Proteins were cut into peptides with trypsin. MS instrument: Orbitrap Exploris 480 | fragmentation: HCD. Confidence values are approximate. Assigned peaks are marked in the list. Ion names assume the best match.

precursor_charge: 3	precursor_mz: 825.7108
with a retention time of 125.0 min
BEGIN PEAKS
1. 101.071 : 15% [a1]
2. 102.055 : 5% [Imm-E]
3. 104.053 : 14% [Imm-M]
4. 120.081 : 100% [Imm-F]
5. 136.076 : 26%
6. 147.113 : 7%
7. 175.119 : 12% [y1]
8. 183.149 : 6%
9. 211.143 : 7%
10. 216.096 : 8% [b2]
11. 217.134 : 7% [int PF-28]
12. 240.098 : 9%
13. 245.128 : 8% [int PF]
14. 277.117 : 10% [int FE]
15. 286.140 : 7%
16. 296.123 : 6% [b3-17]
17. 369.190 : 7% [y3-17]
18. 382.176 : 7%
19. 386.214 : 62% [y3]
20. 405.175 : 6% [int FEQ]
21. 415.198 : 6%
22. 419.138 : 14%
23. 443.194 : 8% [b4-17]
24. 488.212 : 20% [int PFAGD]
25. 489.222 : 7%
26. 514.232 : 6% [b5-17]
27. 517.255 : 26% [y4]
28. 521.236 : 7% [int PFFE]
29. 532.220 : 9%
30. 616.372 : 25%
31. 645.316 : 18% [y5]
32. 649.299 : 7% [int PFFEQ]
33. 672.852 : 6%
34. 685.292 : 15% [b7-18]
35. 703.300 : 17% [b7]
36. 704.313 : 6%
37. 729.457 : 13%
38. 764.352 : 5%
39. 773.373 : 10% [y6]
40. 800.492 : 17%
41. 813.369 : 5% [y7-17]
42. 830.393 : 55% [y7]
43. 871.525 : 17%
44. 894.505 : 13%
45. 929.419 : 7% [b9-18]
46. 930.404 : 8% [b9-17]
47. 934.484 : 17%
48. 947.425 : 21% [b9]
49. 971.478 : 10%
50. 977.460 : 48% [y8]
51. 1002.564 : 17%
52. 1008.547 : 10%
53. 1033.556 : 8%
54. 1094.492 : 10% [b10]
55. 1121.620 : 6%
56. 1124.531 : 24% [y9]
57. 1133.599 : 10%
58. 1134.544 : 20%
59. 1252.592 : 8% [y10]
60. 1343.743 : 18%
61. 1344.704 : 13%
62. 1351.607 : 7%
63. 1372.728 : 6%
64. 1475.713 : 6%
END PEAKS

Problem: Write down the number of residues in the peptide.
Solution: Residues: 21.

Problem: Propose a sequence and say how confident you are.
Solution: QSPFAGDPFFEQFFGQQMPNR
Match confidence: secure, 99%
Likely co-fragmented peptide: EGVIGATSQQYPLMMAALGVEAIK/3 at m/z 826.43, with y1 = 147.113; b3 = 286.140; y8 = 800.492; y9 = 871.525; b10 = 971.478; y10 = 1002.564; y11 = 1133.599; b11 = 1134.544; y13 = 1343.743; b14 = 1475.713